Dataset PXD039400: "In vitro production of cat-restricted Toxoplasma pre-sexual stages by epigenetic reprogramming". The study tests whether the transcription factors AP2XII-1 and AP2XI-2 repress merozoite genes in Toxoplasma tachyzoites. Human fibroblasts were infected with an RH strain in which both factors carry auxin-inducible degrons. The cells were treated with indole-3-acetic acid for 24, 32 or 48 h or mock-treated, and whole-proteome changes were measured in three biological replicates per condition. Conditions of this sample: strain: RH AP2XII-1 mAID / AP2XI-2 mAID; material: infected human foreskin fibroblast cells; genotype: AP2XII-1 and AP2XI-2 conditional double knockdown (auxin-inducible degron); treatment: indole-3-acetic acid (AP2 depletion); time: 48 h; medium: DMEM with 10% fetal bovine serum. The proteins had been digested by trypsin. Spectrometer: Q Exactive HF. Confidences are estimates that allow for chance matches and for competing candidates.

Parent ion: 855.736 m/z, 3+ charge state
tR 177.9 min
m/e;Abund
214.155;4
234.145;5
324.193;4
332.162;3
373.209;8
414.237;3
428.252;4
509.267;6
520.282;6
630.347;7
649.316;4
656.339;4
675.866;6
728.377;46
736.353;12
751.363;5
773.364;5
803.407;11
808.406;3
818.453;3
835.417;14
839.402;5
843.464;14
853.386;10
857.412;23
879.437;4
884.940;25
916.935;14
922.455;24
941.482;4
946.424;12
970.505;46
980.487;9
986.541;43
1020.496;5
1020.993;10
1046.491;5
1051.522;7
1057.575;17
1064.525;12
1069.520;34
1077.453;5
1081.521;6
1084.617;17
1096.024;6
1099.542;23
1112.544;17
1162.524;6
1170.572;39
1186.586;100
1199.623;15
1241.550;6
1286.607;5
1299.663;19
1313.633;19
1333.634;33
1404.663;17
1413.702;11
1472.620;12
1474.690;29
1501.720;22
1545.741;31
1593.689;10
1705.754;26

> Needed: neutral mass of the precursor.
Applying (m/z − 1.00728) × 3 yields 2564.186 Da.

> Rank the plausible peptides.
QLVADFWC[+57.0215]AC[+57.0215]DDIQGRPIADSK
Confidence: confident, 99%
Alternative assignments: none

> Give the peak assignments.
m/z 234.145: y(2)
m/z 630.347: y(6)
m/z 843.464: y(8)
m/z 1084.617: y(10)
m/z 1199.623: y(11)
m/z 1474.690: y(13)
m/z 1545.741: y(14)
m/z 773.364: y(14)++
m/z 1705.754: y(15)
m/z 853.386: y(15)++
m/z 946.424: y(16)++
m/z 1077.453: y(18)++
m/z 1162.524: y(20)++
m/z 649.316: y(12)-NH3++
m/z 324.193: b(3)-NH3
m/z 509.267: b(5)-H2O
m/z 656.339: b(6)-H2O
m/z 214.155: a(2)